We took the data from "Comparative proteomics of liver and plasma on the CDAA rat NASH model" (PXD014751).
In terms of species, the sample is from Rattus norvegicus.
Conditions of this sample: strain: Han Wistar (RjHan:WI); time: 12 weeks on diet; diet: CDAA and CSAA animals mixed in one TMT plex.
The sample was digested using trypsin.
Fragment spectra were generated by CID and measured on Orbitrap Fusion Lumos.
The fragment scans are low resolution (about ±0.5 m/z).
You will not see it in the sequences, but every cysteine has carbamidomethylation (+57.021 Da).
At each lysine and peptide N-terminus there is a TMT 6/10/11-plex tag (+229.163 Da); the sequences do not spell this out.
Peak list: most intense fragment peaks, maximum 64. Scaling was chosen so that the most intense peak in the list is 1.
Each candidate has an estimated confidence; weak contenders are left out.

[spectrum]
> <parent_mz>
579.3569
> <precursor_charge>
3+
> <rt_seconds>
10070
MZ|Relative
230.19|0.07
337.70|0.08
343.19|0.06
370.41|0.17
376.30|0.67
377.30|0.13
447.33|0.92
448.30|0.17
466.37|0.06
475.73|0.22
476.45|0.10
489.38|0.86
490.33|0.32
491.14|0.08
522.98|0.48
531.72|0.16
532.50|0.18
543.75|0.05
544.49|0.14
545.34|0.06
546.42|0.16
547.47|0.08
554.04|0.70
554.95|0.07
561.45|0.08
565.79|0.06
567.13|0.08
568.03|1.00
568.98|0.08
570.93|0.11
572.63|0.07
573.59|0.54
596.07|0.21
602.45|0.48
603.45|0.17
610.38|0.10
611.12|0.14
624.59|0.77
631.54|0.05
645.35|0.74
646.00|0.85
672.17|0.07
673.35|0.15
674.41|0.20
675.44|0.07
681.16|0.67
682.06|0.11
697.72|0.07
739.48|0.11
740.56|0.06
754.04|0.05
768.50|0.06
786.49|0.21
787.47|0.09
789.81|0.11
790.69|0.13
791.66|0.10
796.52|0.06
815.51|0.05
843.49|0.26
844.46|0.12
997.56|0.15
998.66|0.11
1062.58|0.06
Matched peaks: 343.19 -> b1, 370.41 -> y4^2+, 376.30 -> y1, 377.30 -> y1 13C, 447.33 -> y6^2+, 475.73 -> y7^2+, 489.38 -> y2, 490.33 -> y2 13C, 532.50 -> y8^2+, 568.03 -> b9^2+, 573.59 -> prec-H2O^3+, 602.45 -> y3, 603.45 -> y3 13C, 624.59 -> b10^2+, 673.35 -> b4, 681.16 -> b11^2+, 697.72 -> y11^2+, 739.48 -> y4, 740.56 -> y4 13C, 768.50 -> b5-H2O, 786.49 -> b5, 787.47 -> b5 13C, 796.52 -> y5, 843.49 -> b6, 844.46 -> b6 13C, 997.56 -> b8, 998.66 -> b8 13C
Possible sequences: {"LGWSIGPGHLIK": "high"}
Mods: only the fixed ones
Theoretical neutral mass: 1735.0551 Da
Precursor error: -3.6 ppm
Share of listed intensity explained: 59%
Cleavages seen: 9 of 11
Stretches of unproven order: G2-S4